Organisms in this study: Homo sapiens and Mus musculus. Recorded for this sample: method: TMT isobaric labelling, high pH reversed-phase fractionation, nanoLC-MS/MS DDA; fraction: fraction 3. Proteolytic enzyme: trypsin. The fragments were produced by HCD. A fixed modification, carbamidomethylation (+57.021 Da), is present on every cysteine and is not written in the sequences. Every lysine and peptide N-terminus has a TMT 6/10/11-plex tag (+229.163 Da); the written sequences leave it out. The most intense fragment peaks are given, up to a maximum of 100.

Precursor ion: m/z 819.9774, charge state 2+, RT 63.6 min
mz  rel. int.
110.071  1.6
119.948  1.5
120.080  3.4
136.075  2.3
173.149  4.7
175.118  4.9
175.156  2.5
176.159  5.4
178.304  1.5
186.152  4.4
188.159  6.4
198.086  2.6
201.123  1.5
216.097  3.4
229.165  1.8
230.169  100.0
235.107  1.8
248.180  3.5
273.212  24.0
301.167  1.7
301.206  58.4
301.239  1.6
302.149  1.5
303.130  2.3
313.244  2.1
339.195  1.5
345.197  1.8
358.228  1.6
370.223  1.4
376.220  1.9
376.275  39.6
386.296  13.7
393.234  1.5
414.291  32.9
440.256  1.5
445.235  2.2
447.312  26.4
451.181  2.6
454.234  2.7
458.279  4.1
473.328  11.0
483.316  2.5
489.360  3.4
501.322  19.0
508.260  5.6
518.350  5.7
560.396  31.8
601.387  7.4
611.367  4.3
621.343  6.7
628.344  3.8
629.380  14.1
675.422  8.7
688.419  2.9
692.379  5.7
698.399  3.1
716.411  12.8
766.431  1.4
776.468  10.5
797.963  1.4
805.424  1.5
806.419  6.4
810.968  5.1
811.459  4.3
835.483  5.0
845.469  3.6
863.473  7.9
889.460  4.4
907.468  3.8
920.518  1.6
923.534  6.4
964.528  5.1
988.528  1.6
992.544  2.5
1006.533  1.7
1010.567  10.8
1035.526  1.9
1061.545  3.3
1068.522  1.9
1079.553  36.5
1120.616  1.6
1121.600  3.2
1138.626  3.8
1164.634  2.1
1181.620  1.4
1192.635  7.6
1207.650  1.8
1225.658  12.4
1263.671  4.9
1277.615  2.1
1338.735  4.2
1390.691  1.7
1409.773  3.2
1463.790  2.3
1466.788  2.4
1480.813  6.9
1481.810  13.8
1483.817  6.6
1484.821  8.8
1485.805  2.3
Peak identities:
mz,ion
120.08,imm(F)
198.09,int SQ-H2O
201.12,int IS
216.10,int SQ
230.17,cleaved tag
235.11,int SF
273.21,a1
301.21,b1
303.13,int SQS
376.28,y1
386.30,a2
414.29,b2
447.31,y2
451.18,int SFTD
473.33,a3
483.32,b3-H2O
501.32,b3
560.40,y3
601.39,a4
611.37,b4-H2O
629.38,b4
675.42,y4
688.42,a5
698.40,b5-H2O
716.41,b5
776.47,y5
810.97,precursor-H2O²⁺
811.46,precursor-NH3²⁺
835.48,a6
845.47,b6-H2O
863.47,b6
923.53,y6
964.53,b7
1010.57,y7
1061.55,b8-H2O
1079.55,b8
1120.62,y8-H2O
1121.60,y8-NH3
1138.63,y8
1192.64,b9
1207.65,y9-H2O
1225.66,y9
1263.67,b10
1338.74,y10
Plausible peptides:
  AISQSFTDIAK [0.99]
Mods: only the fixed ones
Formula: C68[13C]8H125N15[15N]2O22
Calculated mass: 1637.9394 Da
Share of listed intensity explained: 76%
Bonds covered: 10 of 10
Measured neutral mass: 1637.940 Da
Termini: one end was not made by the enzyme
Order not shown by the fragments: none